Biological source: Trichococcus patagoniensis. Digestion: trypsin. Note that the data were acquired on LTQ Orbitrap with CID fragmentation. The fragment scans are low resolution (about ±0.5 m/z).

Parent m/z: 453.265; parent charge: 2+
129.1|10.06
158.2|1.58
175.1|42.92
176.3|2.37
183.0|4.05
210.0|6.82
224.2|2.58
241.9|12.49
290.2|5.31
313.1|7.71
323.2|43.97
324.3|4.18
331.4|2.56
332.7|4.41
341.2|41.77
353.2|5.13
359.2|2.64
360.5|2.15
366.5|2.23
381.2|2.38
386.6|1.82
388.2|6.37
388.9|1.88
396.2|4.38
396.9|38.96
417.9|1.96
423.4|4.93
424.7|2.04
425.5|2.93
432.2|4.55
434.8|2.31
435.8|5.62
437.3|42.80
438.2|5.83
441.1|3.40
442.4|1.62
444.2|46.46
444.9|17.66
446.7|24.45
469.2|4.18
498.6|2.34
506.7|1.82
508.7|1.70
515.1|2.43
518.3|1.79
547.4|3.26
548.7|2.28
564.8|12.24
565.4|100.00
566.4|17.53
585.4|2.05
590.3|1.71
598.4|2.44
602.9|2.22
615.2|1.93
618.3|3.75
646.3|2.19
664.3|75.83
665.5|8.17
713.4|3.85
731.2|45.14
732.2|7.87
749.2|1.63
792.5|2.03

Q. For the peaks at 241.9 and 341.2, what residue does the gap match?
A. The residue matching the gap of 99.3 is valine (V), residue mass 99.1.

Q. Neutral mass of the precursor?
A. Taking the proton mass 1.00728 off the m/z and then multiplying by 2 gives 904.515 Da.

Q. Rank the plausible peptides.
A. {"[Acetyl]-AKVKFDR": "99%"}

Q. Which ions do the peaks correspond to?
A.
- 175.1: y1
- 224.2: b2-H2O
- 241.9: b2
- 290.2: y2
- 313.1: a3
- 323.2: b3-H2O
- 341.2: b3
- 396.9: y6 2+
- 437.3: y3
- 438.2: y3 isotope
- 444.2: precursor-H2O 2+
- 469.2: b4
- 547.4: y4-H2O
- 565.4: y4
- 566.4: y4 isotope
- 598.4: b5-H2O
- 646.3: y5-H2O
- 664.3: y5
- 665.5: y5 isotope
- 713.4: b6-H2O
- 731.2: b6
- 732.2: b6 isotope
- 792.5: y6

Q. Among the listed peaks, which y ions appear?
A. y1, y2, y3, y4, y5 and y6.